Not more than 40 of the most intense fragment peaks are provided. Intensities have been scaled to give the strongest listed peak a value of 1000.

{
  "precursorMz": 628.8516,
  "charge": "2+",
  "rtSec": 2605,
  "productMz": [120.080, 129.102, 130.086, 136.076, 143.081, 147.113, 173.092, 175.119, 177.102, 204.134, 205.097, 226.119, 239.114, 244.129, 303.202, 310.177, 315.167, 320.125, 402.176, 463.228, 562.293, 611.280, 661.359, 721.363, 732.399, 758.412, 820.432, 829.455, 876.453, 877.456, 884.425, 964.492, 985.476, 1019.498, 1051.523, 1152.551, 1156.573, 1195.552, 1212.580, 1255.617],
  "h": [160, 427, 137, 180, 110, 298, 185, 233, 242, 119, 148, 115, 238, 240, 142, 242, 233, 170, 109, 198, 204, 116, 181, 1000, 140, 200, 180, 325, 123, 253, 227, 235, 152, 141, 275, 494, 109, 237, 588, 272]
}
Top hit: TAAAIAGQNGVVGK
Assignment confidence: very high, 99%
Other contenders: n/a
Mods: none
Formula: C53H93N17O18
Matched intensity: 26%
Protein: Sulfide:quinone oxidoreductase, mitochondrial (g.31500, A0A1B6G3B2)
Neutral mass: 1255.689 Da
Order taken from the database: T1-A2, G7-V11
Ions assigned: 147.113 = y1 +K, 204.134 = y2 +G, 303.202 = y3 +V, 758.412 = y8, 829.455 = y9 +A, 173.092 = b2 +TA, 244.129 = b3 +A, 315.167 = b4 +A, 129.102 = y1-H2O, 130.086 = y1-NH3, 226.119 = b3-H2O

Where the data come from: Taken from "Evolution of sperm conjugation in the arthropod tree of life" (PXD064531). Spermatostyles microdissected from seminal vesicles, sperm removed, solubilised in Laemmli buffer, separated by SDS-PAGE into 4 slices, in-gel trypsin digestion; nanoLC C18 90 min gradient on Orbitrap Fusion Lumos, data-dependent top-20 CID MS/MS. Sample conditions: organism: Cuerna striata; material: spermatostyles (pooled from several males); extract: SDS-PAGE gel slice, in-gel tryptic digest; fraction: gel slice 3. The digest was prepared with trypsin. Analysis was carried out on Orbitrap Fusion Lumos.